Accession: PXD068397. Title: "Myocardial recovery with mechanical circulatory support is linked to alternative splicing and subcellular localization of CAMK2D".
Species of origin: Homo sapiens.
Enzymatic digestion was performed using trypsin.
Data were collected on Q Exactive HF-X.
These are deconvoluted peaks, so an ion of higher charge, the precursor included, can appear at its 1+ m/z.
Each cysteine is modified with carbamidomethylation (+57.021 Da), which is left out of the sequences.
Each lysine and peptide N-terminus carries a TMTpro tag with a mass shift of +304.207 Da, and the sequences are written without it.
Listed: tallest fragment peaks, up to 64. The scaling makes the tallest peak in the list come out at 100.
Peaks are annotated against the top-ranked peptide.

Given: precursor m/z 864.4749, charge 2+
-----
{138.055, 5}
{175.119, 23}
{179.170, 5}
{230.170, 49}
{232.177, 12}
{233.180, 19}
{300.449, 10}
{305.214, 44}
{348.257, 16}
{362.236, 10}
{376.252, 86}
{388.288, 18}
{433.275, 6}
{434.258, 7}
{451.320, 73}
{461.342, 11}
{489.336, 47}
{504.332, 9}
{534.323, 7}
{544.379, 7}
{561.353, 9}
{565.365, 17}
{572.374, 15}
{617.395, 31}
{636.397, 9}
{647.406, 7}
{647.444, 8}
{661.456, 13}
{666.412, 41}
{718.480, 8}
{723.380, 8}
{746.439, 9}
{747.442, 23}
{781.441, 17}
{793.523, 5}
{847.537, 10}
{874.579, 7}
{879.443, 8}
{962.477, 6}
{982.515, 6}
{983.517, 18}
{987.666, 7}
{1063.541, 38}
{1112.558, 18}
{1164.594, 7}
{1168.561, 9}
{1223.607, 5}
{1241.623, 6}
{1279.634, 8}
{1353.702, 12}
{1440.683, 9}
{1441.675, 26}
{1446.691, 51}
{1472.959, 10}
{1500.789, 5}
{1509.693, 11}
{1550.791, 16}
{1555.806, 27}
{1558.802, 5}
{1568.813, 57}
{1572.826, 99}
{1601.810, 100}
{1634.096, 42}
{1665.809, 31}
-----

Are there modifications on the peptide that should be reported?
No, none to report.

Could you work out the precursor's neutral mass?
The expression (m/z − 1.00728) × 2 evaluates to 1726.935 Da.

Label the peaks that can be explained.
y1 +K (451.320); y2 +N (565.365); y3 +T (666.412); y4 +D (781.441); y6 +SN (982.515); b1 +A (376.252); b2 +I (489.336); b3 +Q (617.395); b4 +E (746.439); a1 (348.257); a2 (461.342); tag ion (305.214)

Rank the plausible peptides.
AIQESNDTNK (prob. 0.99)

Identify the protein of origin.
UPF0729 protein C18orf32 (C18orf32, Q8TCD1), residues 40 to 49.

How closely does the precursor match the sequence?
Theory gives m/z 864.4746; the error is then +0.3 ppm.